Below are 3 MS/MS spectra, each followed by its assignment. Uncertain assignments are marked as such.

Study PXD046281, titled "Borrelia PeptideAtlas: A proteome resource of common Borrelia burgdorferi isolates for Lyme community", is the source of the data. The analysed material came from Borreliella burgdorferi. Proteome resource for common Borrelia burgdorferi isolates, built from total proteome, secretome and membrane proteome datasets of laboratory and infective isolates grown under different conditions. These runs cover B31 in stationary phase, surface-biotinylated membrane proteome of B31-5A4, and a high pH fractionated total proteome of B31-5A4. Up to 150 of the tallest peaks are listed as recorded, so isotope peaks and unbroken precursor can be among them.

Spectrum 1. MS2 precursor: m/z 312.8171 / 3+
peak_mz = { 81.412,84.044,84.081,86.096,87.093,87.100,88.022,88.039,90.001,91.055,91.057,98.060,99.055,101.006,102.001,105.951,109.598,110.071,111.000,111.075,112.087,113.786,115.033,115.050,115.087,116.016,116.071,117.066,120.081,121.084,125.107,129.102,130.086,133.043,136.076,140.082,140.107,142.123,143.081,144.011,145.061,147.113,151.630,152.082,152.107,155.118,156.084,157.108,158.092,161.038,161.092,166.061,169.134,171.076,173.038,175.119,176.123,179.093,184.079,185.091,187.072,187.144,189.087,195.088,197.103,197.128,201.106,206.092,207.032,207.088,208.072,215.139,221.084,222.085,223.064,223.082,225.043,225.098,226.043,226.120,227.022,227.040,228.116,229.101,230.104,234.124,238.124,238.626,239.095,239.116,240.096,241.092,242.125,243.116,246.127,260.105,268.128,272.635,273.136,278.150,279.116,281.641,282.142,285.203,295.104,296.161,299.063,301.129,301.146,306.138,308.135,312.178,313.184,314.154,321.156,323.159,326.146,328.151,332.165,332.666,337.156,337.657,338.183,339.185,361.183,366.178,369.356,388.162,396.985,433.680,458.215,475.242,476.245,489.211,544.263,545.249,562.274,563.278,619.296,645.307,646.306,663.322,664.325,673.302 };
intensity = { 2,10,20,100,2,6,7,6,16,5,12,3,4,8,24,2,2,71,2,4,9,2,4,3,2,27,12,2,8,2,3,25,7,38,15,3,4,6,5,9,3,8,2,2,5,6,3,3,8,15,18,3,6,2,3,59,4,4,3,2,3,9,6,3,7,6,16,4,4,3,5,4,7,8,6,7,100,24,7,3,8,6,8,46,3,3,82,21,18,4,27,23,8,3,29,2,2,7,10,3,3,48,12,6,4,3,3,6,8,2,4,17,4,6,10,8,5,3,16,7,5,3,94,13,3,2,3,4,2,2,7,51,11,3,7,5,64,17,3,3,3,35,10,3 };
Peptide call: C[+57.0215]LTSHYR - near certain
Formula: C39H61N13O12S
Monoisotopic mass: 935.4283 Da
Peak labels: [(86.096, "immonium L/I"), (87.100, "immonium L/I+i"), (110.071, "immonium H"), (111.075, "immonium H+i"), (112.087, "immonium R-NH3"), (133.043, "a1"), (136.076, "immonium Y"), (157.108, "y1-H2O"), (158.092, "y1-NH3"), (161.092, "int TS-CO"), (171.076, "int TS-H2O"), (175.119, "y1"), (176.123, "y1+i"), (187.144, "int LT-CO"), (189.087, "int TS"), (197.103, "int SH-CO"), (197.128, "int LT-H2O"), (207.088, "int SH-H2O"), (215.139, "int LT"), (225.098, "int SH"), (238.124, "y3²⁺"), (238.626, "y3²⁺+i"), (246.127, "a2"), (272.635, "y4-H2O²⁺"), (273.136, "int HY-CO"), (281.641, "y4²⁺"), (282.142, "y4²⁺+i"), (301.129, "int HY"), (308.135, "int TSH-H2O"), (321.156, "y2-NH3"), (323.159, "y5-H2O²⁺"), (326.146, "int TSH"), (332.165, "y5²⁺"), (332.666, "y5²⁺+i"), (338.183, "y2"), (339.185, "y2+i"), (388.162, "int SHY"), (458.215, "y3-NH3"), (475.242, "y3"), (476.245, "y3+i"), (489.211, "int TSHY"), (544.263, "y4-H2O"), (545.249, "y4-NH3"), (562.274, "y4"), (563.278, "y4+i"), (645.307, "y5-H2O"), (663.322, "y5"), (664.325, "y5+i")]

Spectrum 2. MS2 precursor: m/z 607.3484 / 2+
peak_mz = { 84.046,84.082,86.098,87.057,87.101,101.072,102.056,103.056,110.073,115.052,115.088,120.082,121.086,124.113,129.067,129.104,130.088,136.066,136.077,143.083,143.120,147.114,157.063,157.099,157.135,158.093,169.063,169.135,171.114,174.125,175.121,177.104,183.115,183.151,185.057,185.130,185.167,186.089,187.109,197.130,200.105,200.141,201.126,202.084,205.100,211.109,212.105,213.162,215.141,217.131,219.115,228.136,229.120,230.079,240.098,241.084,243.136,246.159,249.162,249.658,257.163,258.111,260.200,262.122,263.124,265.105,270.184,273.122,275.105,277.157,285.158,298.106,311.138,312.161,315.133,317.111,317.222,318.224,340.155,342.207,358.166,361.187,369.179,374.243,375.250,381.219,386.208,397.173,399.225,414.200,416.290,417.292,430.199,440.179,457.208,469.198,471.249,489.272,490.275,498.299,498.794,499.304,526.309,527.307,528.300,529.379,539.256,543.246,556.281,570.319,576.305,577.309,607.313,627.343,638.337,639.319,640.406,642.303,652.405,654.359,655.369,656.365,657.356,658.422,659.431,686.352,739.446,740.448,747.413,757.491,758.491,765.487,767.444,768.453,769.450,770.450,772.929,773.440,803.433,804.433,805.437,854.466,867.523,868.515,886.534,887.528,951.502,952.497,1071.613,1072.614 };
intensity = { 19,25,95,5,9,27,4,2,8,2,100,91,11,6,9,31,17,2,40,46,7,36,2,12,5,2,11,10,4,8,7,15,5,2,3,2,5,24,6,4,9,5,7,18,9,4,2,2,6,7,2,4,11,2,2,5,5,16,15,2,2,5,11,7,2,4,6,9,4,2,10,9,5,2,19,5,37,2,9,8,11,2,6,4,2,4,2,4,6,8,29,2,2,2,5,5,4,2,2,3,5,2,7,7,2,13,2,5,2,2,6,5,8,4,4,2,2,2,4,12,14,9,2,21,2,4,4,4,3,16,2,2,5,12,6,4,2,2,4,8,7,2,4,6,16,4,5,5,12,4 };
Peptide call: [+42.0106]-VGQEVEIVGIK via the M+1 peak - near certain
Formula: C54H93N13O18
Monoisotopic mass: 1211.6762 Da
Peak labels: [(84.046, "immonium E-H2O"), (84.082, "immonium K-NH3"), (86.098, "immonium L/I"), (87.101, "immonium L/I+i"), (101.072, "immonium Q"), (102.056, "immonium E"), (129.104, "y1-H2O"), (130.088, "y1-NH3"), (147.114, "y1"), (171.114, "a2"), (260.200, "y2"), (270.184, "int IVG"), (315.133, "int GQE"), (317.222, "y3"), (318.224, "y3+i"), (340.155, "int EVE-H2O"), (342.207, "int VEI"), (358.166, "int EVE"), (399.225, "int EIVG"), (414.200, "int GQEV"), (416.290, "y4"), (417.292, "y4+i"), (471.249, "int EVEI"), (498.794, "y9-H2O²⁺"), (499.304, "y9-H2O²⁺+i"), (529.379, "y5"), (640.406, "y6-H2O"), (658.422, "y6"), (659.431, "y6+i"), (757.491, "y7"), (758.491, "y7+i"), (868.515, "y8-H2O"), (886.534, "y8"), (887.528, "y8+i"), (1071.613, "y10"), (1072.614, "y10+i")]

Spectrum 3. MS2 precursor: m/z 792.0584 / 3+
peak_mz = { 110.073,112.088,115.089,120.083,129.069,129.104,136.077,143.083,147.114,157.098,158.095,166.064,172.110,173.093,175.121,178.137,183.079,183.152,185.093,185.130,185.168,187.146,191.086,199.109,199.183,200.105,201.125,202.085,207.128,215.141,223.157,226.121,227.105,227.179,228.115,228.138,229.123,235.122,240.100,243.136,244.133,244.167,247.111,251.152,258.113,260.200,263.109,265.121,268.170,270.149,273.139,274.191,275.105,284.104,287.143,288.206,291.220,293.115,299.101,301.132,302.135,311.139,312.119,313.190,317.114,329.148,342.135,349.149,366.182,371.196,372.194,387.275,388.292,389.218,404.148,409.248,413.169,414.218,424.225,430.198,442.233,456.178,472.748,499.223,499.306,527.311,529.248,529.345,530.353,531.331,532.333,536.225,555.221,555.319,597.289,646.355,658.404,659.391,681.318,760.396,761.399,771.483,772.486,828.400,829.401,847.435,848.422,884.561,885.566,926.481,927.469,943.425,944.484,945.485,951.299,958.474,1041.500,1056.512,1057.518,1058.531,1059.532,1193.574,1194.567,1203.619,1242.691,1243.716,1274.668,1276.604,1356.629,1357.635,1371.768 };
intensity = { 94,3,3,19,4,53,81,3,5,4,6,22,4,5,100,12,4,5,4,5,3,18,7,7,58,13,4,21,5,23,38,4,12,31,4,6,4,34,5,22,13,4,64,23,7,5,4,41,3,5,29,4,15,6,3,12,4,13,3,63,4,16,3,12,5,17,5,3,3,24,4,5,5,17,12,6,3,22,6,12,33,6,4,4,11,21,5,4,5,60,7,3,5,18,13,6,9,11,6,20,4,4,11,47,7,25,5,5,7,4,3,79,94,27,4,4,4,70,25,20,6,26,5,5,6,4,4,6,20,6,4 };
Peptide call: IEQAILN[+0.9840]SDLSMNPSNDGSVIR - likely or IEQAILNSDLSMNPSNDGSVIR via the M+1 peak - long shot
The 1 Da shift has two readings: isotope or deamidation.
Peak labels (top candidate): [(112.088, "immonium R-NH3"), (158.095, "y1-NH3"), (175.121, "y1"), (215.141, "a2"), (226.121, "int GSV-H2O"), (243.136, "b2"), (244.133, "int GSV"), (288.206, "y2"), (299.101, "int SND-H2O"), (311.139, "int EQA-H2O"), (313.190, "int QAI"), (317.114, "int SND"), (329.148, "int EQA"), (371.196, "b3"), (372.194, "y7-NH3²⁺"), (387.275, "y3"), (424.225, "y8²⁺"), (442.233, "b4"), (472.748, "y9²⁺"), (531.331, "y5"), (532.333, "y5+i"), (555.319, "b5"), (646.355, "y6"), (760.396, "y7"), (761.399, "y7+i"), (847.435, "y8"), (926.481, "y9-H2O"), (927.469, "y9-NH3"), (944.484, "y9"), (945.485, "y9+i"), (958.474, "y18-NH3²⁺"), (1041.500, "y10-NH3"), (1276.604, "y12")]